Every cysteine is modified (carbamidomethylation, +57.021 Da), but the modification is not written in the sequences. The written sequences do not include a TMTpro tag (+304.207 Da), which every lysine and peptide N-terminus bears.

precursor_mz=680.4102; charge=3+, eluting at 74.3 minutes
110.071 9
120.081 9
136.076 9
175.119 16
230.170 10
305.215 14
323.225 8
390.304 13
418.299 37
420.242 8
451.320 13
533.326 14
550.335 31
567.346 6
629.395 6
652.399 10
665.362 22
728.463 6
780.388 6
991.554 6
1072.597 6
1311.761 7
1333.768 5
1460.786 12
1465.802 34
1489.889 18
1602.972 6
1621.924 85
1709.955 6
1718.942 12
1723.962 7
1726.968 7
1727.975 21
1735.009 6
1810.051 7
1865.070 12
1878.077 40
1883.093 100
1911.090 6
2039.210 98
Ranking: {"LPNVVKDDLYVR": 0.99}
Modified residues: only the fixed ones | Bond coverage: 8 of 11 | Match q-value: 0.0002 | Source protein: LIM domain 7 (Lmo7, A0ABK0LP56) | Protein's organism: Rattus norvegicus | Stretches of unproven order: P2-N3, V5-K6, Y10-V11
Marked peaks:
175.12: y1
550.34: y4
665.36: y5
780.39: y6
1311.76: y8
1621.92: y11
418.30: b1
629.40: b3
728.46: b4
1489.89: b8
1602.97: b9
390.30: a1
2039.21: precursor
136.08: imm Y
305.22: intact tag

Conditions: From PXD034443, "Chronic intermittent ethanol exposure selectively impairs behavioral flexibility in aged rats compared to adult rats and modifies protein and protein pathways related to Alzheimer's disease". The sample material stems from Rattus norvegicus. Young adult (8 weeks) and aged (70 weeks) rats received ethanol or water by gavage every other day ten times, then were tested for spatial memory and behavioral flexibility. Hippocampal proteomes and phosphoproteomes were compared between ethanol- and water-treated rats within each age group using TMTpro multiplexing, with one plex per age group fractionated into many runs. The sample: material: hippocampus; time: young adult (8 weeks old at start); tmt mix: ethanol gavage and water gavage rats; fraction: 12. Protease: trypsin. The peptides were measured on Q Exactive HF.